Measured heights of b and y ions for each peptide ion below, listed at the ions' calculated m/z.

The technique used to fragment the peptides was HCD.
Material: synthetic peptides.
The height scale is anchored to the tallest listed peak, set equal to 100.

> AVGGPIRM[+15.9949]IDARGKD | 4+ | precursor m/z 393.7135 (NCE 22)
1) (134.0448) 1 y1
2) (171.1128) 6 b2
3) (273.6534) 17 y5^2
4) (429.8994) 9 y11^3
5) (448.9066) 4 y12^3
6) (467.9138) 100 y13^3
7) (500.9366) 6 y14^3
8) (644.3455) 3 y11^2
9) (701.3670) 2 y13^2

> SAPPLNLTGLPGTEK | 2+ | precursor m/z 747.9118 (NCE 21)
1) (256.1292) 1 b3
2) (531.2773) 4 y5
3) (668.8772) 100 y13^2
4) (693.3930) 1 b7
5) (701.3828) 1 y7
6) (802.4305) 2 y8
7) (964.5462) 1 b10
8) (1239.6943) 2 y12

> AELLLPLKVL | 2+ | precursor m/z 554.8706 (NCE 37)
1) (132.1019) 7 y1
2) (201.0870) 100 b2
3) (231.1703) 6 y2
4) (285.2047) 4 y5^2
5) (314.1711) 82 b3
6) (359.2653) 28 y3
7) (427.2551) 18 b4
8) (472.3493) 5 y4
9) (540.3392) 1 b5
10) (569.4021) 43 y5
11) (637.3920) 1 b6
12) (682.4861) 16 y6
13) (795.5703) 2 y7
14) (908.6543) 2 y8
15) (977.6394) 1 b9

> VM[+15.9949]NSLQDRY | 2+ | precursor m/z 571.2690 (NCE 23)
1) (182.0812) 5 y1
2) (247.1111) 34 b2
3) (338.1823) 8 y2
4) (361.1540) 8 b3
5) (448.1860) 9 b4
6) (453.2092) 12 y3
7) (480.7320) 13 b8^2
8) (521.7347) 32 y8^2
9) (561.2701) 4 b5
10) (581.2678) 21 y4
11) (689.3287) 4 b6
12) (694.3519) 18 y5
13) (781.3839) 18 y6
14) (895.4268) 100 y7
15) (960.4567) 5 b8
16) (1042.4623) 8 y8

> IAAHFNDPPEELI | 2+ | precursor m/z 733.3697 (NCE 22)
1) (132.1019) 4 y1
2) (245.1860) 20 y2
3) (374.2286) 4 y3
4) (433.7114) 2 b8^2
5) (482.2378) 3 b9^2
6) (540.2929) 2 b5
7) (546.7591) 12 b10^2
8) (600.3239) 4 y5
9) (611.2804) 100 b11^2
10) (654.3358) 6 b6
11) (667.8224) 45 b12^2
12) (697.3767) 19 y6
13) (769.3628) 37 b7
14) (812.4036) 2 y7
15) (866.4155) 8 b8
16) (1092.5109) 9 b10
17) (1221.5535) 34 b11
18) (1334.6376) 4 b12

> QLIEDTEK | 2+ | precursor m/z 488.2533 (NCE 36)
1) (147.1128) 53 y1
2) (242.1499) 8 b2
3) (276.1554) 26 y2
4) (367.6820) 2 y6^2
5) (377.2031) 59 y3
6) (492.2300) 50 y4
7) (621.2726) 100 y5
8) (734.3567) 71 y6
9) (829.3938) 2 b7
10) (847.4407) 9 y7

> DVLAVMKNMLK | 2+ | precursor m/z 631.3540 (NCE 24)
1) (147.1128) 17 y1
2) (215.1026) 50 b2
3) (328.1867) 33 b3
4) (399.2238) 50 b4
5) (467.7643) 17 y8^2
6) (498.2922) 17 b5
7) (524.3063) 100 y9^2
8) (764.4157) 50 y6
9) (863.4841) 50 y7
10) (934.5212) 50 y8

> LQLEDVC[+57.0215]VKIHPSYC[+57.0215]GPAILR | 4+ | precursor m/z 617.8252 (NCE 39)
1) (175.1190) 34 y1
2) (242.1499) 68 b2
3) (285.1921) 9 y5^2
4) (288.2030) 14 y2
5) (355.2340) 4 b3
6) (393.7182) 2 y7^2
7) (401.2871) 13 y3
8) (472.3242) 17 y4
9) (567.2922) 25 y10^2
10) (569.3770) 32 y5
11) (590.9763) 2 y15^3
12) (599.3035) 2 b5
13) (623.9990) 2 y16^3
14) (626.3984) 59 y6
15) (635.8217) 12 y11^2
16) (692.3637) 2 y12^2
17) (698.3719) 3 b6
18) (756.4112) 10 y13^2
19) (786.4291) 47 y7
20) (805.9454) 6 y14^2
21) (885.9608) 12 y15^2
22) (935.4949) 6 y16^2
23) (949.4924) 33 y8
24) (993.0084) 5 y17^2
25) (1036.5244) 33 y9
26) (1057.5297) 2 y18^2
27) (1133.5771) 100 y10
28) (1270.6361) 31 y11
29) (1383.7202) 12 y12
30) (1511.8152) 4 y13
31) (1610.8835) 1 y14

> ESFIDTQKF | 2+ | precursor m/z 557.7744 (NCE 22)
1) (166.0863) 94 y1
2) (217.0819) 11 b2
3) (294.1812) 16 y2
4) (364.1503) 11 b3
5) (422.2398) 10 y3
6) (449.7371) 10 y7^2
7) (523.2875) 24 y4
8) (592.2613) 2 b5
9) (638.3144) 100 y5
10) (751.3985) 35 y6
11) (821.3676) 4 b7
12) (898.4669) 23 y7
13) (949.4625) 60 b8
14) (985.4989) 2 y8

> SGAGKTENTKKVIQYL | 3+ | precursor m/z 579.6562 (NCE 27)
1) (132.1019) 35 y1
2) (145.0608) 32 b2
3) (216.0979) 11 b3
4) (273.1194) 3 b4
5) (295.1652) 84 y2
6) (373.1774) 2 b8^2
7) (401.2143) 6 b5
8) (423.2238) 3 y3
9) (423.7012) 2 b9^2
10) (496.8106) 2 y8^2
11) (502.2620) 5 b6
12) (551.7962) 10 b11^2
13) (553.8320) 3 y9^2
14) (601.3304) 18 b12^2
15) (631.3046) 8 b7
16) (657.8724) 32 b13^2
17) (668.8772) 10 y11^2
18) (721.9017) 100 b14^2
19) (732.9247) 5 y12^2
20) (745.3475) 5 b8
21) (761.4354) 16 y13^2
22) (763.4713) 5 y6
23) (796.9540) 11 y14^2
24) (803.4334) 32 b15^2
25) (825.4647) 5 y15^2
26) (846.3952) 5 b9
27) (974.4902) 3 b10

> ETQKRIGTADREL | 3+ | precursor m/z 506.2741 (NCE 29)
1) (231.0975) 10 b2
2) (322.1797) 5 b5^2
3) (417.2456) 15 y3
4) (515.7856) 60 y9^2
5) (532.2725) 20 y4
6) (579.8331) 80 y10^2
7) (603.3097) 25 y5
8) (643.8624) 100 y11^2
9) (694.3862) 25 y12^2
10) (704.3574) 15 y6
11) (761.3788) 25 y7
12) (874.4629) 10 y8

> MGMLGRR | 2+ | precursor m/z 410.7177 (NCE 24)
1) (175.1190) 100 y1
2) (189.0692) 44 b2
3) (251.1664) 15 y4^2
4) (316.6867) 40 y5^2
5) (320.1097) 48 b3
6) (345.1974) 60 y6^2
7) (388.2415) 32 y3
8) (501.3256) 40 y4
9) (632.3661) 13 y5
10) (646.3163) 34 b6
11) (689.3875) 51 y6

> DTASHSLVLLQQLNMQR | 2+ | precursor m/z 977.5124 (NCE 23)
1) (712.3260) 33 b7
2) (789.4036) 33 y6
3) (790.4405) 33 y13^2
4) (811.3945) 100 b8
5) (917.4622) 67 y7
6) (919.9989) 33 y16^2
7) (924.4785) 67 b9
8) (1030.5463) 67 y8
9) (1037.5626) 33 b10
10) (1143.6302) 100 y9
11) (1242.6987) 67 y10
12) (1355.7827) 33 y11
13) (1442.8148) 67 y12